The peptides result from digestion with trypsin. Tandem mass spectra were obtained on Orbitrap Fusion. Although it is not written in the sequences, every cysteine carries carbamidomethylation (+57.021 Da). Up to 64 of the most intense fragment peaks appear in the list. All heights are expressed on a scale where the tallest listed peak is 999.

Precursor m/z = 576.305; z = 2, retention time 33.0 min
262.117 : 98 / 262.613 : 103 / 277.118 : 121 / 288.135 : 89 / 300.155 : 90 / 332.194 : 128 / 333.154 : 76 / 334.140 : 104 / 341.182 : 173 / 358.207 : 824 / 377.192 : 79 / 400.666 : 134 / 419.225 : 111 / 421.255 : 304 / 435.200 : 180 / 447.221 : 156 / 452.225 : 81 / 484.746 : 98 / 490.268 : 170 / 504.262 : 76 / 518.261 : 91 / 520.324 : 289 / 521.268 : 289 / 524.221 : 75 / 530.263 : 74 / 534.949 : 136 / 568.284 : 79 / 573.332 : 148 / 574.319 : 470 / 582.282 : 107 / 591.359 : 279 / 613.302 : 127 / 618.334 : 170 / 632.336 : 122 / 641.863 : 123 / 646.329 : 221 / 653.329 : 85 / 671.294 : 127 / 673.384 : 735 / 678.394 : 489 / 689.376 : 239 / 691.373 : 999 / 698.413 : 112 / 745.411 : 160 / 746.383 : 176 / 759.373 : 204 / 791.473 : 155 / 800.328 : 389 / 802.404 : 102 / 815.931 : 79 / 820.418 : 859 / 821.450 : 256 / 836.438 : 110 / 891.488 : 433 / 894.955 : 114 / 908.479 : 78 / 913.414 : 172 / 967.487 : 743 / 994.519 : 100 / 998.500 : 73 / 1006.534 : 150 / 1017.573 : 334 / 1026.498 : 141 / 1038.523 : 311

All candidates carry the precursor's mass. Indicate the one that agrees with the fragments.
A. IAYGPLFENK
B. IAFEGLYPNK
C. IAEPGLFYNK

Candidate B, IAFEGLYPNK.

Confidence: 99%
Assignments: y6 (691.373), y7 (820.418), y3 (358.207), y8 (967.487), y9 (1038.523), y4 (521.268), y3-NH3 (341.182), a5 (490.268), int. FEGL (447.221), b3 (332.194), int. FEG (334.140), y7-H2O (802.404), b5 (518.261), int. EGL (300.155)
Further peaks fit a co-eluting peptide: SAGTFAQLMAR/2 at m/z 576.79, with y3 (377.192), y5 (618.334), y6 (689.376), y7 (836.438)